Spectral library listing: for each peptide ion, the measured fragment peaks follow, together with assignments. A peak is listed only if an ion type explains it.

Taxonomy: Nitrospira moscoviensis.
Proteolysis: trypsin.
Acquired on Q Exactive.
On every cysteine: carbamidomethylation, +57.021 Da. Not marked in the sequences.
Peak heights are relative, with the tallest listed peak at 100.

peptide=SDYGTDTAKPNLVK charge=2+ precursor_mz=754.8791
[129.102,31.7] <y1-H2O>, [130.086,12.2] <y1-NH3>, [136.075,100.0] <immonium Y>, [147.112,10.9] <y1>,
[175.072,10.1] <a2>, [203.066,13.4] <b2>, [246.180,12.5] <y2>, [325.187,22.3] <internal PNL>,
[570.357,43.5] <y5>, [572.316,12.4] <y11²⁺>, [698.445,10.6] <y6>, [985.561,13.7] <y9>,
[1086.605,15.9] <y10>, [1143.628,12.3] <y11>
Match probability: 99%